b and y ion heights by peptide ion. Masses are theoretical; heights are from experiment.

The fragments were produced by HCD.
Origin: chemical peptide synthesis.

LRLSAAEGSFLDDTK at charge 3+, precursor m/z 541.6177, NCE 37
147.11 57 y1
248.16 61 y2
363.19 26 y3
470.31 7 b4
478.21 44 y4
541.35 100 b5
591.30 63 y5
612.38 76 b6
738.37 24 y6
741.43 26 b7
798.45 20 b8
825.40 10 y7
882.42 18 y8
885.48 15 b9

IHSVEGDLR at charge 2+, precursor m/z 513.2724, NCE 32
175.12 6 y1
251.15 67 b2
288.20 83 y2
338.18 10 b3
403.23 1 y3
437.25 1 b4
456.73 51 y8 2+
460.25 7 y4
566.29 1 b5
589.29 8 y5
623.31 1 b6
688.36 17 y6
738.34 6 b7
775.39 100 y7
851.43 1 b8
912.45 2 y8

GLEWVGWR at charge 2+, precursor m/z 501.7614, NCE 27
171.11 64 b2
175.12 12 y1
259.15 5 y4 2+
300.16 24 b3
352.19 2 y5 2+
361.20 8 y2
416.71 3 y6 2+
418.22 100 y3
473.25 1 y7 2+
486.23 10 b4
517.29 71 y4
585.30 6 b5
642.32 1 b6
703.37 92 y5
828.40 1 b7
832.41 72 y6

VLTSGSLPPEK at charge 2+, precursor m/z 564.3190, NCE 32
147.11 5 y1
213.16 30 b2
276.16 2 y2
314.21 6 b3
373.21 11 y3
458.24 1 y9 2+
470.26 100 y4
583.34 6 y5
658.38 1 b7
670.38 5 y6
727.40 23 y7
814.43 27 y8
915.48 60 y9
1028.56 6 y10